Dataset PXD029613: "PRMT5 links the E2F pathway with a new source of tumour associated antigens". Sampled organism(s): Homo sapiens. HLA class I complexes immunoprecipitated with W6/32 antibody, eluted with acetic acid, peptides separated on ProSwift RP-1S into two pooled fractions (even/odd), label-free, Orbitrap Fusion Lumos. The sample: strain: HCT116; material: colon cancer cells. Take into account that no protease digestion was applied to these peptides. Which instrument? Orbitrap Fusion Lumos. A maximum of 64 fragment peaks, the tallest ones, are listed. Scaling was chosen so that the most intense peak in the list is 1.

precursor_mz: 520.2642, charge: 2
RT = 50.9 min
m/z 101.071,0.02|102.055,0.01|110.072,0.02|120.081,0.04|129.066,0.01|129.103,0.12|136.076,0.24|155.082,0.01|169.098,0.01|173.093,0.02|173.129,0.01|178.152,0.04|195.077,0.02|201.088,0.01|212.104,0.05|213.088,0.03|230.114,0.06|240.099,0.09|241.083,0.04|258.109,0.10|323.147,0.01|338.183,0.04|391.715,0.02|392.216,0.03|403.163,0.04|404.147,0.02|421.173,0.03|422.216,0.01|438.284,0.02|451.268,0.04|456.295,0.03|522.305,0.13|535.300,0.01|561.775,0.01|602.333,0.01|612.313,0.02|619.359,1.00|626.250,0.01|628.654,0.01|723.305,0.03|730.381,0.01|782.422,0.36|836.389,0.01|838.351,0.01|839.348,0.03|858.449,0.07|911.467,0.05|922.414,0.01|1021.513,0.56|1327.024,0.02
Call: QEYPAIRY
Match probability: 0.99
Formula: C48H70N12O14
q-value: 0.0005
From protein: Syntaxin-binding protein 2 (STXBP2, Q15833)
Position in protein: 184-191
Species: Homo sapiens
Precursor neutral mass: 1038.514 Da
Peak assignments: a1 (101.071) | imm(E) (102.055) | imm(Y) (136.076) | PA internal (169.098) | a2 (230.114) | b2-H2O (240.099) | b2-NH3 (241.083) | b2 (258.109) | y2 (338.183) | y6(2+) (391.715) | b3-H2O (403.163) | b3-NH3 (404.147) | b3 (421.173) | PAIR internal (438.284) | y3 (451.268) | y4 (522.305) | y5-NH3 (602.333) | y5 (619.359) | y6 (782.422) | b7 (858.449) | y7 (911.467)